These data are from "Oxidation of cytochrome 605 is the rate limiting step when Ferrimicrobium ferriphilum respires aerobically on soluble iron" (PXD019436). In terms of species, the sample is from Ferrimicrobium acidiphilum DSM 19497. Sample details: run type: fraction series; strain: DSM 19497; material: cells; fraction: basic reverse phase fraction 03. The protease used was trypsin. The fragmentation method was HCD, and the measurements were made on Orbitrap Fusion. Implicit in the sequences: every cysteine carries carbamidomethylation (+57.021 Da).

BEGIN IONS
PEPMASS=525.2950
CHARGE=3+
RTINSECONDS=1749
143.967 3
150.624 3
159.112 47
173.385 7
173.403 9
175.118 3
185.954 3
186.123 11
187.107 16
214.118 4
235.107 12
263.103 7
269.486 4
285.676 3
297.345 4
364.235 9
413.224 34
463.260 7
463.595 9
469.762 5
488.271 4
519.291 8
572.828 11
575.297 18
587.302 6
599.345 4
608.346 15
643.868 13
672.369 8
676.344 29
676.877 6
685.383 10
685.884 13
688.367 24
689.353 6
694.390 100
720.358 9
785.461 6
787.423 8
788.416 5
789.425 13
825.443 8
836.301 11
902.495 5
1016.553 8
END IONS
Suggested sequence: SVTAAKNLLTSHGFK
Confidence: 99%
Modified residues: none | Theoretical neutral mass: 1572.8624 Da | Precursor error: +0.5 ppm | Intensity explained: 62% | Cleavages seen: 10 of 14 | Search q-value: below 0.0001 | Source protein: Periplasmic oligopeptide-binding protein (oppA, A0A0D8FXN5) | Protein's organism: Ferrimicrobium acidiphilum | Precursor neutral mass: 1572.863 Da | Termini: one end was not made by the enzyme
Peak labels: 694.390 (y13²⁺), 159.112 (a2), 676.344 (y6), 575.297 (y5), 187.107 (b2), 608.346 (y11²⁺), 789.425 (y7), 643.868 (y12²⁺), 685.884 (y13-NH3²⁺), 572.828 (y10²⁺), 685.383 (y13-H2O²⁺), 463.595 (y13³⁺+i), 519.291 (precursor-H2O³⁺), 672.369 (b7), 1016.553 (y9), 463.260 (y13³⁺), 785.461 (b8), 488.271 (y4), 599.345 (y11-H2O²⁺)